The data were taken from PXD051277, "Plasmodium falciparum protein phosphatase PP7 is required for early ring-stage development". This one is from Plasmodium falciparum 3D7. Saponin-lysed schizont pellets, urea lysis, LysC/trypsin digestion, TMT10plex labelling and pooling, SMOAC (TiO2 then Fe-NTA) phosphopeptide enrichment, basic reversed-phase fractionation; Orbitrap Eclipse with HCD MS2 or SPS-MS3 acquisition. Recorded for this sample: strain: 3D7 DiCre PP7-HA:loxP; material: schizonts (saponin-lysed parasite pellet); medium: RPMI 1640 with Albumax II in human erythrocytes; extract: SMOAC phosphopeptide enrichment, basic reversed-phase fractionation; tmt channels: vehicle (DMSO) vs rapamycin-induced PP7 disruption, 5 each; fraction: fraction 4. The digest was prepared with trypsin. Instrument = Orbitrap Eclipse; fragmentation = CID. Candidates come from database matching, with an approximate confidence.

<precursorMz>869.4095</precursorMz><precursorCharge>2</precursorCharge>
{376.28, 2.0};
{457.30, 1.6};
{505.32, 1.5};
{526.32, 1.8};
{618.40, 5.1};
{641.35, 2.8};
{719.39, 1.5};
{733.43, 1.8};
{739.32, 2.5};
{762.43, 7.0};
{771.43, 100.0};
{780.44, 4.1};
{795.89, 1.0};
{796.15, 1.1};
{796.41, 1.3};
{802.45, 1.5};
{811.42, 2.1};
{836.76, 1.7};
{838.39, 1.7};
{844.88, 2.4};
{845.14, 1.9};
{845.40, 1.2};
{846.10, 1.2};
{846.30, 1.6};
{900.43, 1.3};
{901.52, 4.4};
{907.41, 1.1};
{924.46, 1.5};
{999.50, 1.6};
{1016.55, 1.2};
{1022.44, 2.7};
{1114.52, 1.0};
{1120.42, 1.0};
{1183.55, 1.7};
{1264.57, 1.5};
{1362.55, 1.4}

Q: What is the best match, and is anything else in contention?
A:
1. [TMT6plex]-NIS[Phospho]DVS[Phospho]DIEK[TMT6plex] - 99%

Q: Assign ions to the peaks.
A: y1 at 376.28, b2 at 457.30, y2 at 505.32, b3-98 at 526.32, y3 at 618.40, b4-98 at 641.35, y4 at 733.43, b4 at 739.32, y5-98 at 802.45, b5 at 838.39, y5 at 900.43, y6-98 at 901.52, b6-98 at 907.41, y6 at 999.50, y7-98 at 1016.55, b7-98 at 1022.44, y7 at 1114.52, b7 at 1120.42, y8-98 at 1183.55, b9-98 at 1264.57, b9 at 1362.55

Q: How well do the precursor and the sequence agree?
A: Theoretical m/z = 869.4093, thus error = +0.2 ppm.

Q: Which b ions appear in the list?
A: b2, b4, b5, b7 and b9.

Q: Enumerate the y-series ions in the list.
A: y1, y2, y3, y4, y5, y6 and y7.

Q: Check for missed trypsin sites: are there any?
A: No missed sites.